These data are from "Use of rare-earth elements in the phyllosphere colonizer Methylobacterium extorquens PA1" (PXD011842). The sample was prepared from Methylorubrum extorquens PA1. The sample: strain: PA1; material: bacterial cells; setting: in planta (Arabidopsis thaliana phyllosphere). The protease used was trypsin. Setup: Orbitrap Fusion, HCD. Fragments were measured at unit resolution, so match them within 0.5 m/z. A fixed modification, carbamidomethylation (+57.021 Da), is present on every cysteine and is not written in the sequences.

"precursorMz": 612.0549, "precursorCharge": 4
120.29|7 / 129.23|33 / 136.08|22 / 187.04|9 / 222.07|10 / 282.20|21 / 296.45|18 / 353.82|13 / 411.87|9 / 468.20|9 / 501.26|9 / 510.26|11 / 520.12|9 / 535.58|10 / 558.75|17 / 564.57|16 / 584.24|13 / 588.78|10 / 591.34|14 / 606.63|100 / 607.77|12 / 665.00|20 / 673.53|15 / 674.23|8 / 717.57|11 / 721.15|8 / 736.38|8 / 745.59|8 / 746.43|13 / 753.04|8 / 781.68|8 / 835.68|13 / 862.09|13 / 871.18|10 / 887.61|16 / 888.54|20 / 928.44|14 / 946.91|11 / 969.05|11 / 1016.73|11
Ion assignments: 120.29 = Imm-F, 129.23 = y1-H2O, 136.08 = Imm-Y, 222.07 = b2-H2O, 296.45 = b5++, 353.82 = b6++, 510.26 = y4, 558.75 = b14+++, 591.34 = b5, 606.63 = y10-H2O++, 665.00 = y16+++, 673.53 = y5, 736.38 = y18+++, 887.61 = y7, 928.44 = y15++
Hits:
1. (-17.03)-QKTLHDAFYETLKDVYYAEK (very likely, 90%)
Molecular formula: C114H165N25O35; Intensity explained: 53%; Observed mass: 2444.190 Da; Stretches of unproven order: Q1-K2, T3-L4, A7-K13, Y17-K20